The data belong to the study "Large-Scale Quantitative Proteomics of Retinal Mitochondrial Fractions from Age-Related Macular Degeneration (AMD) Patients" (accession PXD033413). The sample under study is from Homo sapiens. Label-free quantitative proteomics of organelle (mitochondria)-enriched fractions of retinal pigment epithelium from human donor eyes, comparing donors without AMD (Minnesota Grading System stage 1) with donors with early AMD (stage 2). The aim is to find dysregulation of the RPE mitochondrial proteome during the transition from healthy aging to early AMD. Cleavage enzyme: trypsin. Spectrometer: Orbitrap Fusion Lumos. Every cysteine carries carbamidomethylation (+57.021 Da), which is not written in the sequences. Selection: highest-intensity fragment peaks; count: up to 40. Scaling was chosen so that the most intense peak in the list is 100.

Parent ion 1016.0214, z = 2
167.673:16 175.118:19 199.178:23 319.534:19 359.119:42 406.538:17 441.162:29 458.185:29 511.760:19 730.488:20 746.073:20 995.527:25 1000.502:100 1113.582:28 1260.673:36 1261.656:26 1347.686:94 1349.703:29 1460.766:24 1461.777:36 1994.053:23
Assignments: y1 at 175.118; b3 at 359.119; b4-NH3 at 441.162; b4 at 458.185; y8 at 1000.502; y9 at 1113.582; y11 at 1347.686; y12 at 1460.766; y12 isotope at 1461.777
Suggested sequence: QDDVLISFLPLAHMFER
Probability: 0.99
Lower-ranked matches: none in contention
PTMs: none
Theoretical neutral mass: 2030.0295 Da
Precursor error: -0.6 ppm
Source protein: Long-chain-fatty-acid--CoA ligase 6 (ACSL6, Q9UKU0)
Precursor neutral mass: 2030.028 Da
Order not shown by the fragments: Q1-D3, S7-F8, P10-E16